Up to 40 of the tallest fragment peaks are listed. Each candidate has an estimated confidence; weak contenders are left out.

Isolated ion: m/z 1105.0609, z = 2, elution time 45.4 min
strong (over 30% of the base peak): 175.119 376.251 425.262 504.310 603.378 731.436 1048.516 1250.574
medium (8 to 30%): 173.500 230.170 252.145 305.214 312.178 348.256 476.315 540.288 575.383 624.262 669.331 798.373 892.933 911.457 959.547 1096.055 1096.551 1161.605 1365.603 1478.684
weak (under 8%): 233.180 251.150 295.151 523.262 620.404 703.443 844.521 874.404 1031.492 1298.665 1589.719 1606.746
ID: (tmtpro)-AQVQLDSDHLEEDIHR
ID confidence: 99%
Chemical formula: C87[13C]7H150N26[15N]2O33
Theoretical neutral mass: 2208.1096 Da
Precursor mass error: -1.0 ppm
Intensity explained: 91%
Backbone bonds with an ion: 14 of 15
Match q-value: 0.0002
Protein: Neurofilament medium polypeptide (Nefm, P12839)
Protein positions: 168-183
Protein's organism: Rattus norvegicus
Precursor neutral mass: 2208.107 Da
Peaks accounted for:
175.119	y_1
251.150	internal HL
295.151	y_2-NH3
305.214	tag ion
312.178	y_2
348.256	a_1
376.251	b_1
425.262	y_3
476.315	a_2
504.310	b_2
523.262	y_4-NH3
540.288	y_4
575.383	a_3
603.378	b_3
669.331	y_5
703.443	a_4
731.436	b_4
798.373	y_6
844.521	b_5
892.933	b_13++
911.457	y_7
959.547	b_6
1031.492	y_8-NH3
1048.516	y_8
1096.055	p-H2O++
1096.551	p-NH3++
1161.605	b_8
1250.574	y_10
1298.665	b_9
1365.603	y_11
1478.684	y_12
1589.719	y_13-NH3
1606.746	y_13

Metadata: The specimen is from Rattus norvegicus. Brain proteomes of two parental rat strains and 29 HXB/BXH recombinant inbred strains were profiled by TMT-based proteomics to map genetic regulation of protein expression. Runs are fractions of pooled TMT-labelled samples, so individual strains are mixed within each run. Conditions of this sample: material: whole brain. For digestion, trypsin was used. The peptide ions were fragmented by HCD; the mass spectrometer was Orbitrap Fusion.